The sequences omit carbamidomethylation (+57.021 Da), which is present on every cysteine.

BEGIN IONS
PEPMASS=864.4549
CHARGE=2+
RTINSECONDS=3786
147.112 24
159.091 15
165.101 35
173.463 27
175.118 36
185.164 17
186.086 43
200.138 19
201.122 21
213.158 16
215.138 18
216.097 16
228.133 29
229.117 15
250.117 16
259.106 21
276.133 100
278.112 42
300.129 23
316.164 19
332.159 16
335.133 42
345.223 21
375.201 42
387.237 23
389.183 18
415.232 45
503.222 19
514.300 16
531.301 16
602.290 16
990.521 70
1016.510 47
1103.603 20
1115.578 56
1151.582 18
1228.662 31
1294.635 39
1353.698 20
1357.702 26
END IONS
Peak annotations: y1 147.11, b2-NH3 259.11, b2 276.13, b3 375.20, int(PNYQ) 503.22, int(PNYQV) 602.29, y8 990.52, y9 1103.60, y11 1353.70
Likeliest peptide: FQVSYLPNYQVEIK - highly likely, 90%
Modifications: none; Chemical formula: C82H122N18O23; Calculated monoisotopic mass: 1726.8930 Da; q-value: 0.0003; Order not shown by the fragments: F1-Q2, S4-Y5, P7-I13

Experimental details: Conditions of this sample: organism: mouse gut microbiome with Escherichia coli spike-in; material: feces peptides spiked with E. coli peptides; treatment: 13C-labeled E. coli peptide spike-in; dose: 50 atom% 13C. Proteolytic enzyme: trypsin. Mass spectrometer: Orbitrap Fusion. Fragmentation method: HCD.